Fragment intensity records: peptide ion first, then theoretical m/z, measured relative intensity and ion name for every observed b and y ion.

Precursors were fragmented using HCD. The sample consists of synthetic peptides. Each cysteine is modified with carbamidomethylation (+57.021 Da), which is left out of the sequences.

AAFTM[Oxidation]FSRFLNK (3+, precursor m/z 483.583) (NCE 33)
143.081 55 b2
147.113 29 y1
261.156 36 y2
290.150 3 b3
339.208 3 y5(2+)
374.240 5 y3
382.724 4 y6(2+)
391.198 2 b4
456.259 14 y7(2+)
521.308 4 y4
529.776 43 y8(2+)
580.300 100 y9(2+)
653.834 65 y10(2+)
677.409 6 y5
689.353 17 y11(2+)
764.441 19 y6
911.510 37 y7
1058.545 11 y8
1159.593 4 y9

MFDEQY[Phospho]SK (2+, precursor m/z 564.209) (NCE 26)
147.113 4 y1
234.145 4 y2
279.116 22 b2
394.143 8 b3
477.174 11 y3
498.689 16 y7(2+)
523.186 2 b4
605.233 9 y4
734.276 12 y5
849.303 100 y6
996.371 45 y7

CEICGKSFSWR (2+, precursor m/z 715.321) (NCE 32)
175.119 40 y1
290.081 100 b2
361.198 7 y2
403.165 30 b3
448.230 10 y3
514.243 35 y8(2+)
570.785 25 y9(2+)
595.299 16 y4
635.306 6 y10(2+)
682.331 58 y5
810.426 17 y6
835.344 7 b7
867.447 65 y7
1027.478 91 y8
1140.562 43 y9

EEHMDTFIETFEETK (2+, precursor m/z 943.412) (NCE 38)
147.113 37 y1
248.160 70 y2
259.092 7 b2
377.203 14 y3
396.151 100 b3
506.246 24 y4
527.192 15 b4
642.219 27 b5
653.314 25 y5
743.266 19 b6
754.362 22 y6
883.404 17 y7
890.335 29 b7
996.488 8 y8
1003.419 9 b8
1132.462 6 b9
1359.631 6 y11

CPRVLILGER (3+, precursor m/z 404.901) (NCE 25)
175.119 14 y1
207.600 2 b3(2+)
237.637 11 y4(2+)
257.134 11 b4(2+)
294.179 2 y5(2+)
304.162 4 y2
313.676 26 b5(2+)
361.183 79 y3
370.218 6 b6(2+)
414.192 6 b3
474.267 100 y4
478.306 2 y8(2+)
513.260 29 b4
526.832 14 y9(2+)
587.351 28 y5
626.344 70 b5
700.435 2 y6
739.428 44 b6

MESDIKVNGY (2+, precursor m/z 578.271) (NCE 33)
182.081 64 y1
239.103 25 y2
261.090 100 b2
348.122 9 b3
353.146 8 y3
452.214 3 y4
463.149 17 b4
576.233 6 b5
580.309 57 y5
693.393 39 y6
803.397 5 b7
808.420 18 y7
895.452 90 y8
917.440 7 b8
974.461 10 b9
1024.495 28 y9

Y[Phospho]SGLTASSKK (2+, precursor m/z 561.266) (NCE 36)
147.113 40 y1
331.069 36 b2
362.240 15 y3
388.090 14 b3
439.751 13 y9(2+)
449.272 31 y4
621.357 100 y6
734.441 11 y7
791.462 70 y8
878.494 15 y9

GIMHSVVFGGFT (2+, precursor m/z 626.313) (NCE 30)
120.066 39 y1
171.113 3 b2
267.134 36 y2
324.155 2 y3
439.212 13 b4
464.739 5 b9(2+)
493.250 8 b10(2+)
526.244 15 b5
528.245 9 y5
625.313 32 b6
724.381 56 b7
871.449 23 b8
928.471 16 b9
985.492 100 b10
1132.561 11 b11